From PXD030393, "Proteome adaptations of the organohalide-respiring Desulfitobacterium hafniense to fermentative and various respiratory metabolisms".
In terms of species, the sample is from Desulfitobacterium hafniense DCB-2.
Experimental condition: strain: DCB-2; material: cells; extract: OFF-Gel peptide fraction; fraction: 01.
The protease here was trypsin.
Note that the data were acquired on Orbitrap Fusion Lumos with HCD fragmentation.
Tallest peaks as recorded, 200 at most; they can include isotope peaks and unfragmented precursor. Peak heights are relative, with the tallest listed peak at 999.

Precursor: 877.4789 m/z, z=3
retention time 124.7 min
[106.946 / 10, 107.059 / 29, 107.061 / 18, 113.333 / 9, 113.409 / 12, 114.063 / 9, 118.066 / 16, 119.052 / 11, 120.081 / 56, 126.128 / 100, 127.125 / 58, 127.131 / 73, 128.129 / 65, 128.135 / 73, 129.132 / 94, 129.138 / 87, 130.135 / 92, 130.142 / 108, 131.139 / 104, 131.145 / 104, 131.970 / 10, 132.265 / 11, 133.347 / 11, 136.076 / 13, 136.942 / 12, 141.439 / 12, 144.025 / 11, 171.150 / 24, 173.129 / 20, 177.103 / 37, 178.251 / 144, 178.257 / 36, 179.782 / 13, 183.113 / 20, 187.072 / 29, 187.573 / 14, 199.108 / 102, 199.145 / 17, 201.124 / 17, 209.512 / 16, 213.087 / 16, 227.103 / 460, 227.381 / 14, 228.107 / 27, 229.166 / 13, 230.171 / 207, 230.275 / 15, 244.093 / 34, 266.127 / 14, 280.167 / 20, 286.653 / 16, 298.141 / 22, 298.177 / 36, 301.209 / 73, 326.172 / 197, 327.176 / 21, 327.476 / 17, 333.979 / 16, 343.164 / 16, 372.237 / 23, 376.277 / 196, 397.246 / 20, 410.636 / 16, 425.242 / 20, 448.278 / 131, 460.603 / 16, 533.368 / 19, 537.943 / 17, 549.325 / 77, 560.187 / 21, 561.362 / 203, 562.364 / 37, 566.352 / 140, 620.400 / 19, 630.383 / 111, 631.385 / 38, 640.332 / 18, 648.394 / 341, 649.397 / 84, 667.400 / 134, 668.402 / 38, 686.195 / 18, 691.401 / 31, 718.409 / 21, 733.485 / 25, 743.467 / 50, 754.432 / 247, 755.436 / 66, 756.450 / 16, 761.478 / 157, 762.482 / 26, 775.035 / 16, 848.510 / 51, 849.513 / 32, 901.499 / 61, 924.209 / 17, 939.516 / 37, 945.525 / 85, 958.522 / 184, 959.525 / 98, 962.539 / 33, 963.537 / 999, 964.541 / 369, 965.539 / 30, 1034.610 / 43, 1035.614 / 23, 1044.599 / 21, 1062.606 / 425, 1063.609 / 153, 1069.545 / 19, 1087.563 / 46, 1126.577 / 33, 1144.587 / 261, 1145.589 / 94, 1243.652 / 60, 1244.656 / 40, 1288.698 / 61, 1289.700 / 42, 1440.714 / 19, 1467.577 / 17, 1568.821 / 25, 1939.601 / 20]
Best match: (+229.16)-AFLSISDVPEVVGEGFSTW(+3.99)K(+229.16)
Confidence: 90%
Elemental formula: C116[13C]8H190N24[15N]2O36; Intensity explained: 88%; Bonds covered: 18 of 19; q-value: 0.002; Protein: DUF2179 domain-containing protein (Dhaf_3014, B8FYW4); Organism: Desulfitobacterium hafniense; Order not shown by the fragments: P9-E10
Fragment matches: 120.081 (F immonium); 126.128 (reporter); 127.125 (reporter); 127.131 (reporter); 128.129 (reporter); 128.135 (reporter); 129.132 (reporter); 129.138 (reporter); 130.135 (reporter); 130.142 (reporter); 131.139 (reporter); 131.145 (reporter); 171.150 (int(VV-CO)); 173.129 (int(LS-CO)); 183.113 (int(LS-H2O)); 187.072 (int(GE)); 199.108 (int(PE-CO)); 199.145 (int(VV)); 201.124 (int(LS)); 227.103 (int(PE)); 228.107 (int(PE) 13C); 230.171 (tag ion); 244.093 (int(GEG)); 301.209 (b1); 326.172 (int(VPE)); 327.176 (int(VPE) 13C); 343.164 (int(VGEG)); 376.277 (y1); 425.242 (int(VPEV)); 448.278 (b2); 533.368 (a3); 549.325 (y2-NH3); 561.362 (b3); 562.364 (b3 13C); 566.352 (y2); 620.400 (a4); 630.383 (b4-H2O); 631.385 (b4-H2O 13C); 648.394 (b4); 649.397 (b4 13C); 667.400 (y3); 668.402 (y3 13C); 733.485 (a5); 743.467 (b5-H2O); 754.432 (y4); 755.436 (y4 13C); 761.478 (b5); 762.482 (b5 13C); 848.510 (b6); 849.513 (b6 13C); 901.499 (y5); 945.525 (b7-H2O); 958.522 (y6); 959.525 (y6 13C); 963.537 (b7); 964.541 (b7 13C); 965.539 (b7 13C2); 1034.610 (a8); 1035.614 (a8 13C); 1044.599 (b8-H2O); 1062.606 (b8); 1063.609 (b8 13C); 1069.545 (y7-H2O); 1087.563 (y7); 1126.577 (y8-H2O); 1144.587 (y8); 1145.589 (y8 13C); 1243.652 (y9); 1244.656 (y9 13C); 1288.698 (b10); 1289.700 (b10 13C); 1568.821 (y12)